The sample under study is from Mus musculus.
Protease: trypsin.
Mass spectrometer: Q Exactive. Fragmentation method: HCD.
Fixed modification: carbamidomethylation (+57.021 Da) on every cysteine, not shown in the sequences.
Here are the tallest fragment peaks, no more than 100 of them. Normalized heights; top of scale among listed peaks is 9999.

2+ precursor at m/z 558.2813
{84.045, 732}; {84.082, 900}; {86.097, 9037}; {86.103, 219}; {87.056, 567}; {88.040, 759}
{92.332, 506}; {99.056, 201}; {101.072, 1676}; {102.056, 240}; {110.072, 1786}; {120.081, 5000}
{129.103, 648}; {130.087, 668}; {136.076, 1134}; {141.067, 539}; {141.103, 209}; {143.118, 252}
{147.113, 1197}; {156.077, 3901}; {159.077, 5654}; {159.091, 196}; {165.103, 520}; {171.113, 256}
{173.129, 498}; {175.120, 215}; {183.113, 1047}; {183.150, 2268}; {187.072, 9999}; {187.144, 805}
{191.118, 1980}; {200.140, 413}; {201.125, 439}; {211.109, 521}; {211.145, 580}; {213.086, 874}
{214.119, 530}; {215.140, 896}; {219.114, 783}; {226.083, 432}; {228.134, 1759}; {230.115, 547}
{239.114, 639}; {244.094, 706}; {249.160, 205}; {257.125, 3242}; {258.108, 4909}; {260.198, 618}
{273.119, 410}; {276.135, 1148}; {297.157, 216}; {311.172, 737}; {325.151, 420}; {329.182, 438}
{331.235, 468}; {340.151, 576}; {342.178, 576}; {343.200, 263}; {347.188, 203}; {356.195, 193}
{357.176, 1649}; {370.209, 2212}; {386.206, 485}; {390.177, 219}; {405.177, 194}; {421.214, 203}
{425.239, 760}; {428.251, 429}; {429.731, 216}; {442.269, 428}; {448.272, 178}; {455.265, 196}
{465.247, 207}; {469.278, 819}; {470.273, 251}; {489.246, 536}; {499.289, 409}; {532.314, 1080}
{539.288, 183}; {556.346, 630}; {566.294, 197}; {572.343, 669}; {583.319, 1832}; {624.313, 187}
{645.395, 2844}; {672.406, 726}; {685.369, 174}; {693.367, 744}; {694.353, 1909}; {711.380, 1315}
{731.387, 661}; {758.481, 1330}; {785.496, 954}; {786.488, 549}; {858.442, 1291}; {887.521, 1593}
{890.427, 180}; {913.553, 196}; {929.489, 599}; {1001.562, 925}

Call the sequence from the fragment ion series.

The precursor, m/z 558.2813 with charge state 2+, has neutral mass 1114.548 Da.

From the C-terminus, the y series, with water plus one proton (19.018) as its origin:
y1 156.077: +137.059 = H
y2 257.125: +101.048 = T
y3 370.209: +113.084 = L/I
y4 469.278: +99.069 = V
y5 583.319: +114.041 = N
y6 711.380: +128.061 = Q
y7 858.442: +147.062 = F
y8 929.489: +71.047 = A
Remaining mass between the last y ion and MH+: 186.07 = perhaps W, or A + D, or E + G (order unknown)

b ladder as read from the N-terminus, with a proton (1.007) as the base:
b 187.072: +186.065 = perhaps W, or A + D, or E + G (order unknown)
b 258.108: +71.036 = A
b 405.177: +147.069 = F

That gives <gap 186.065>AFQNVLTH; these steps do not settle the rest. Read L as L or I.

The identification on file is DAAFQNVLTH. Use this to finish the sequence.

Gap 186.065 -> DA (186.064)
The peptide's calculated mass is 1114.541 Da.

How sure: secure, 99%
Peak annotations: Imm-Q-NH3 (84.05) | Imm-L/I (86.10) | Imm-N (87.06) | a1 (88.04) | Imm-Q (101.07) | Imm-H (110.07) | Imm-F (120.08) | y1 (156.08) | a2 (159.08) | b2 (187.07) | LT-CO internal (187.14) | AF-CO internal (191.12) | NV internal (214.12) | LT internal (215.14) | AF internal (219.11) | a3 (230.12) | y2-H2O (239.11) | y2 (257.13) | b3 (258.11) | FQ internal (276.14) | QNV internal (342.18) | y6-H2O++ (347.19) | y6++ (356.20) | y3 (370.21) | FQN internal (390.18) | b4 (405.18) | y7-NH3++ (421.21) | NVLT internal (428.25) | y7++ (429.73) | QNVL internal (455.27) | y8++ (465.25) | y4 (469.28) | FQNV internal (489.25) | y5-NH3 (566.29) | y5 (583.32) | y6-H2O (693.37) | y6-NH3 (694.35) | y6 (711.38) | y7 (858.44) | y8 (929.49)